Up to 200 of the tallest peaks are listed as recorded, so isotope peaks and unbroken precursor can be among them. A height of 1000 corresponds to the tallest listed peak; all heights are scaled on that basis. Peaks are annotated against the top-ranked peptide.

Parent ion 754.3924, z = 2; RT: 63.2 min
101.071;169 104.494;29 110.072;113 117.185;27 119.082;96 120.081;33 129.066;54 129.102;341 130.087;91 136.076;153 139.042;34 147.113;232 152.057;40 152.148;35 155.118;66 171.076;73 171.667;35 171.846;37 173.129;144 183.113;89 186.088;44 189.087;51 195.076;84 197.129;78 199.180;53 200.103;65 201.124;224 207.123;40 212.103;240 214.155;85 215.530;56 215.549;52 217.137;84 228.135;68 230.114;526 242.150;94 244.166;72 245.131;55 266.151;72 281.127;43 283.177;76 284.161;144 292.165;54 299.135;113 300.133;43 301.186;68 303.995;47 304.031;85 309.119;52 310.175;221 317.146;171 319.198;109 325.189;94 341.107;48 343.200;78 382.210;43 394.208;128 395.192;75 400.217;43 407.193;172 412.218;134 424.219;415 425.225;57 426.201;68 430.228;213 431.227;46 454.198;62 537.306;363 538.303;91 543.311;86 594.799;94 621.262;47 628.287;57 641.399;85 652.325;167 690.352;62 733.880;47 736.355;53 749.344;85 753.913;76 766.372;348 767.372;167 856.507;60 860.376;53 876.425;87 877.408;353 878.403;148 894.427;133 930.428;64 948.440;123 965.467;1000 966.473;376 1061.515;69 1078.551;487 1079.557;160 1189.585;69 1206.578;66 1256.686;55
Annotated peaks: 147.113 [y1] | 310.175 [y2] | 424.219 [y3] | 537.306 [y4] | 652.325 [y5] | 766.372 [y6] | 894.427 [y7] | 965.467 [y8] | 1078.551 [y9] | 201.124 [b2] | 430.228 [b4] | 543.311 [b5] | 129.102 [y1-H2O] | 130.087 [y1-NH3] | 292.165 [y2-H2O] | 407.193 [y3-NH3] | 749.344 [y6-NH3] | 876.425 [y7-H2O] | 877.408 [y7-NH3] | 948.440 [y8-NH3] | 1061.515 [y9-NH3] | 1189.585 [y10-NH3] | 594.799 [y10-H2O++] | 183.113 [b2-H2O] | 284.161 [b3-H2O] | 412.218 [b4-H2O] | 173.129 [a2] | 171.076 [internal ST-H2O] | 189.087 [internal ST] | 200.103 [internal AQ] | 212.103 [internal TQ-H2O] | 214.155 [internal QI-CO] | 228.135 [internal IN] | 230.114 [internal TQ] | 242.150 [internal QI] | 299.135 [internal STQ-H2O] | 317.146 [internal STQ] | 325.189 [internal TQI-H2O] | 343.200 [internal TQI] | 101.071 [Q immonium] | 136.076 [Y immonium] | 425.225 [y3 iso1] | 431.227 [b4 iso1] | 767.372 [y6 iso1] | 966.473 [y8 iso1] | 1079.557 [y9 iso1]
Peptide matches: {"LSTQIAQNDINYK": 0.99}
Modifications: none
Formula: C65H106N18O23
Bonds covered: 10 of 12
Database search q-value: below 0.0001
Precursor neutral mass: 1506.770 Da
Order not shown by the fragments: L1-S2, T3-Q4

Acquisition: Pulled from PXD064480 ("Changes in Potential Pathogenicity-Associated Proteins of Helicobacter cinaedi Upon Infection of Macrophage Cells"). This sample is of Helicobacter cinaedi CCUG 18818 = ATCC BAA-847 origin. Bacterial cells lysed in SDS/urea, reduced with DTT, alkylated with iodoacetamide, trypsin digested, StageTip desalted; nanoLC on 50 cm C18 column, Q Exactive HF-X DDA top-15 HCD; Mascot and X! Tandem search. Sample details: strain: ATCC BAA-847. Digestion was done with trypsin.